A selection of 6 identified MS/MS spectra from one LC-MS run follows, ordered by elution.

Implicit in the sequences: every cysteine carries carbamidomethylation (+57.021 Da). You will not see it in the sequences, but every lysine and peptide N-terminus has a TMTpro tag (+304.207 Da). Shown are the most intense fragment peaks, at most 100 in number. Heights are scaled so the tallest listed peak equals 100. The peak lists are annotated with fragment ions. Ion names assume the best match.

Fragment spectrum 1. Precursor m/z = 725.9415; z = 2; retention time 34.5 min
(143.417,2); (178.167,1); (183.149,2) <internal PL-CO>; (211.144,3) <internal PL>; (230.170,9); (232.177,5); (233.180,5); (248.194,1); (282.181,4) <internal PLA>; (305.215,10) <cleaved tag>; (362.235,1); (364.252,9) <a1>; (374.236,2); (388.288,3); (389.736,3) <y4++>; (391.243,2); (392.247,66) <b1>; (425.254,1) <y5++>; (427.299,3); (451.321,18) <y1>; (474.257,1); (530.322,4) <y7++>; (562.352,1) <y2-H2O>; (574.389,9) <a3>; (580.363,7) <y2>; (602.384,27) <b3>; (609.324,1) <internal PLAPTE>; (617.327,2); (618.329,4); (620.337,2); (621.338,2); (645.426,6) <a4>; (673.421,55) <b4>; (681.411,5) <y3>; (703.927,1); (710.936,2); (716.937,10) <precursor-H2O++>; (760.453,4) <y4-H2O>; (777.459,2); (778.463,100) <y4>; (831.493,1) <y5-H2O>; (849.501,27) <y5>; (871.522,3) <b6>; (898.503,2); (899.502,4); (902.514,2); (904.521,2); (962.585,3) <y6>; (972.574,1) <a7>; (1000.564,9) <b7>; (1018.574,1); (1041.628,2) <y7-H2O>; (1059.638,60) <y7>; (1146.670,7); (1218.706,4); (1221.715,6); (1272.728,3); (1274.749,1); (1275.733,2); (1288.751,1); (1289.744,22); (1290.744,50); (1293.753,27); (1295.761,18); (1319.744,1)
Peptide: SPLAPTEK [confident, 99%]
Mass error: -0.3 ppm
Matched intensity: 69%
Backbone bonds with an ion: 7 of 7
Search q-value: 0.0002
Measured neutral mass: 1449.868 Da

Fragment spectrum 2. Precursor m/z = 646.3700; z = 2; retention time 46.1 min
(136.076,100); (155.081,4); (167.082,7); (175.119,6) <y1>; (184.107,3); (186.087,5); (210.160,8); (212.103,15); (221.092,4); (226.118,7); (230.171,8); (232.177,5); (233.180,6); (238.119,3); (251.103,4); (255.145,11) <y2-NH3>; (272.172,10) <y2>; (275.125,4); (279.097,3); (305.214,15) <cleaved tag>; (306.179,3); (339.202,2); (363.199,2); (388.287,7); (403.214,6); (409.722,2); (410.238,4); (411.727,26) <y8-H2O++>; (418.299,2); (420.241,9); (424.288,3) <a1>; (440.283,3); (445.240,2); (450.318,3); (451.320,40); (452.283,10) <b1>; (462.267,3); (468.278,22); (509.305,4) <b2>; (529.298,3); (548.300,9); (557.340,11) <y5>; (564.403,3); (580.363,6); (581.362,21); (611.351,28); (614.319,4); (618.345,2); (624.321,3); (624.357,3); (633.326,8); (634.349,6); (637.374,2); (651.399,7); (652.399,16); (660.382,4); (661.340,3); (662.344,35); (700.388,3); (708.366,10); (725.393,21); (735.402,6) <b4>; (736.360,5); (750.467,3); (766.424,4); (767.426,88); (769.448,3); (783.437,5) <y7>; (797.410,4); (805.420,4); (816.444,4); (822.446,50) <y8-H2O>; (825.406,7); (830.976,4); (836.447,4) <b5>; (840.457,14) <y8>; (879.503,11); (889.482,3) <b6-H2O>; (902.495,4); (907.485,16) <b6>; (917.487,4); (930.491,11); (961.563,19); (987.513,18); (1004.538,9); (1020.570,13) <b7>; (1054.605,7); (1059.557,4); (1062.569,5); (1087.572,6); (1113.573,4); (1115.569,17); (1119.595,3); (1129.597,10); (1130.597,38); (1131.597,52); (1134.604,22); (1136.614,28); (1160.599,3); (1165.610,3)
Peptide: FGPETAIPR [confident, 99%]
Mass error: -0.2 ppm
Matched intensity: 19%
Backbone bonds with an ion: 7 of 8
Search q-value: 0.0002
Measured neutral mass: 1290.725 Da

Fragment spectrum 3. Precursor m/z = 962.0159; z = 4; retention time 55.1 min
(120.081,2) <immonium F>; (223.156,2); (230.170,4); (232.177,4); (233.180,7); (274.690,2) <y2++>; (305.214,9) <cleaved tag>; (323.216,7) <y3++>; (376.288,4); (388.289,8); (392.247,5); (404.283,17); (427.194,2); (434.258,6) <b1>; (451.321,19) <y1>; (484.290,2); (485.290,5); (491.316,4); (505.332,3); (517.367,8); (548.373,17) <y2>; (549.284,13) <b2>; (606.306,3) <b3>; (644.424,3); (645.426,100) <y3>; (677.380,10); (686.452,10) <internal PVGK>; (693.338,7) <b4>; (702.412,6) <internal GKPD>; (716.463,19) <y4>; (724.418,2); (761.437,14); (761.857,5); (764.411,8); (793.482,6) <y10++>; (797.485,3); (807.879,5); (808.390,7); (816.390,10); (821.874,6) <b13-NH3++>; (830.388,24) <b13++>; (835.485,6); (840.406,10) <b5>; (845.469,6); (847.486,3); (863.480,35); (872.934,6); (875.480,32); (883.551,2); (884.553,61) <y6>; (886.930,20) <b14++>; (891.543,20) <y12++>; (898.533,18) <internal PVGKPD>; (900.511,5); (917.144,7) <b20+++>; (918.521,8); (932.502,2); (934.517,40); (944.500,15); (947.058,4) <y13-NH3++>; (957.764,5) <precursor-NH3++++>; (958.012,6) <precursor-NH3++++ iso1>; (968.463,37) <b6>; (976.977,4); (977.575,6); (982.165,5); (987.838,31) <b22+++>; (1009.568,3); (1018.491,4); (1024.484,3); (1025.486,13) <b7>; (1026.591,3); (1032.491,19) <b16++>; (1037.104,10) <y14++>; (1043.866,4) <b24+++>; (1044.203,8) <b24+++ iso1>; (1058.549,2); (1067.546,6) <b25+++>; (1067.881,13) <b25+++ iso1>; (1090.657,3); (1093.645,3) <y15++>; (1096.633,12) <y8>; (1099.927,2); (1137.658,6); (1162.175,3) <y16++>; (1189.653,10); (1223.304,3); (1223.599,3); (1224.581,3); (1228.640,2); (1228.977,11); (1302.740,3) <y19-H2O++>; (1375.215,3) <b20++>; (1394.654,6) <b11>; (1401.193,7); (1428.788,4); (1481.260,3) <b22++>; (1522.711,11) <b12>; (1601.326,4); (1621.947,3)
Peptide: EDGSFQGPTGNQHIYQPVGKPDPAAPPK [confident, 99%]
Mass error: -0.5 ppm
Matched intensity: 60%
Backbone bonds with an ion: 19 of 27
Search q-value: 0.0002
Measured neutral mass: 3844.034 Da

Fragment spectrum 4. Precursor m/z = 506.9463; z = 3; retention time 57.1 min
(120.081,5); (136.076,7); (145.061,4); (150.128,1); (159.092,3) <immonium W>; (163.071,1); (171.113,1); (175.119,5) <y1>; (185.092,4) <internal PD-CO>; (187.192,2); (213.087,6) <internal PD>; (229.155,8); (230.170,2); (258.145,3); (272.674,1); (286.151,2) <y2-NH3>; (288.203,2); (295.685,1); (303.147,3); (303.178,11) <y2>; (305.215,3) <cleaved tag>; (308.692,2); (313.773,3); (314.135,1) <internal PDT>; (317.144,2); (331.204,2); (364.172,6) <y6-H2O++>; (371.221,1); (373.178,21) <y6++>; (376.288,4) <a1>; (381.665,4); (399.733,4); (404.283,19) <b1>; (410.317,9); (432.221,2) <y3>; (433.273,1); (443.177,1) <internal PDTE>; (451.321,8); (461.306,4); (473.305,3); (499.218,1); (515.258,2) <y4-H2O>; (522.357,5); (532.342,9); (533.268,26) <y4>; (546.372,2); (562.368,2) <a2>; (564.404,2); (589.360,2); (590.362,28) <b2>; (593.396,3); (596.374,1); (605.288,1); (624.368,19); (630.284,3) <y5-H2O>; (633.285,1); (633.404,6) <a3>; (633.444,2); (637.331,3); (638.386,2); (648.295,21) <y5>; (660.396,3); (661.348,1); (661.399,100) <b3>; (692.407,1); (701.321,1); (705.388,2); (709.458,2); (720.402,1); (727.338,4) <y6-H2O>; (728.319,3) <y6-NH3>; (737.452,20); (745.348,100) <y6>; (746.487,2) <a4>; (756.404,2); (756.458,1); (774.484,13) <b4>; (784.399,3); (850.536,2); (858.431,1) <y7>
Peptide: VWAIPDTEQR [confident, 99%]
Mass error: +0.5 ppm
Matched intensity: 69%
Backbone bonds with an ion: 9 of 9
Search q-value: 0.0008
Measured neutral mass: 1517.817 Da

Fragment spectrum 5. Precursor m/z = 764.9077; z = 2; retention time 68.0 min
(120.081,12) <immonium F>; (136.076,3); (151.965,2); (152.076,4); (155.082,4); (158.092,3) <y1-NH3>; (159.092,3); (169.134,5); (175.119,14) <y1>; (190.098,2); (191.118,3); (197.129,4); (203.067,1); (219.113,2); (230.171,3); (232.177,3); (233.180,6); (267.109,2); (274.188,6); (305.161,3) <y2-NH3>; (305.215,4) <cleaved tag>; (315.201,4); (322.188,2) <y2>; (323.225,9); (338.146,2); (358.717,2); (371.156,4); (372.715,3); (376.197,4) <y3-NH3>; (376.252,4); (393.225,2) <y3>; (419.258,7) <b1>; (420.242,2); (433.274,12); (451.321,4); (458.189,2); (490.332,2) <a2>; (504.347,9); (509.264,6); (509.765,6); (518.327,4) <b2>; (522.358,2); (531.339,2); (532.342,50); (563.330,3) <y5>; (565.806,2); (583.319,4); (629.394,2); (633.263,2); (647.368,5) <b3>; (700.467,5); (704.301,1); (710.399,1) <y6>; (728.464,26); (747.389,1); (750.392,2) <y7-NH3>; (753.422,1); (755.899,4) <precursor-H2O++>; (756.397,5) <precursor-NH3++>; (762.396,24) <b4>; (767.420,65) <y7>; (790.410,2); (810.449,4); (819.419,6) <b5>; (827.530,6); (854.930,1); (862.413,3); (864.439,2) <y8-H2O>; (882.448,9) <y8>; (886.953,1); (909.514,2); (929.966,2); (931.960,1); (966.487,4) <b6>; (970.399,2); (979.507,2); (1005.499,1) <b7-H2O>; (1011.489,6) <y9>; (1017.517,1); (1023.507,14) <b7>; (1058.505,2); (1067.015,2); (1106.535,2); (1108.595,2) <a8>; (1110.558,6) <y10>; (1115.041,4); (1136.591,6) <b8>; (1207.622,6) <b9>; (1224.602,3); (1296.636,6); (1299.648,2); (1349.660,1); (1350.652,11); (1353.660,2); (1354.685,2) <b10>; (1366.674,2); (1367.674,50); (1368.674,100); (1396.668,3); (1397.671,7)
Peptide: NVEDGFGIAFR [confident, 99%]
Mass error: +0.1 ppm
Matched intensity: 34%
Backbone bonds with an ion: 10 of 10
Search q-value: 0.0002
Measured neutral mass: 1527.801 Da

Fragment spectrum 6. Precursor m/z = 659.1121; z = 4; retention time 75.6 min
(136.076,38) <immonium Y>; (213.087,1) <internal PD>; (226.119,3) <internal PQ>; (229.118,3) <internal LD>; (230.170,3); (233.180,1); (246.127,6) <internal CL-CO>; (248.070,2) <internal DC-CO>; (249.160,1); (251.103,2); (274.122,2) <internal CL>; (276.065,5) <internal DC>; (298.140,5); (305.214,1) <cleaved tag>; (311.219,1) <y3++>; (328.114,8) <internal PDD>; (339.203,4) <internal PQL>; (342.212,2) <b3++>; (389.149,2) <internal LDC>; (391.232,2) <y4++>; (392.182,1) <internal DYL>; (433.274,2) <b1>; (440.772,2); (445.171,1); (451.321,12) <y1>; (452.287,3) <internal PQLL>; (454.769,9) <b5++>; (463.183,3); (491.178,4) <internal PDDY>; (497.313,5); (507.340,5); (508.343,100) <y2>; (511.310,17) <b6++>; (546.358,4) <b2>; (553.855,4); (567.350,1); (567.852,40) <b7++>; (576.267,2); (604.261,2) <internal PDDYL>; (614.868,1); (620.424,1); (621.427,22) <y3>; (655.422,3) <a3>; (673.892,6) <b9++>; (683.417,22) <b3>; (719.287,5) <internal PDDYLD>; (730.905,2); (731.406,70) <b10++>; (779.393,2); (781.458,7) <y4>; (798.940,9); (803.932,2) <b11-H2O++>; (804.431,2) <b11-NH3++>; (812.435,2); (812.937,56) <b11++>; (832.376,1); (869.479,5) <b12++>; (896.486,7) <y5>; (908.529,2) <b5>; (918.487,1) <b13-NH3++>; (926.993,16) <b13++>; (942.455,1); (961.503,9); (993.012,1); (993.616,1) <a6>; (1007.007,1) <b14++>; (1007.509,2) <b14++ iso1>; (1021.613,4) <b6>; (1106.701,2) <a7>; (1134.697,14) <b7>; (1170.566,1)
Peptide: QLHPQLLPDDYLDCLGK [confident, 99%]
Mass error: +0.5 ppm
Matched intensity: 89%
Backbone bonds with an ion: 14 of 16
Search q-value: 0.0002
Measured neutral mass: 2632.419 Da

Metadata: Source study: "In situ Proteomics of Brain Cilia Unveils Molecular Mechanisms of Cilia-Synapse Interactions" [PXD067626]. Biological source: Mus musculus. Sample conditions: extract: streptavidin-enriched biotinylated proteins; fraction: fraction 6. Proteolysis: trypsin. Note that fragmentation was by HCD.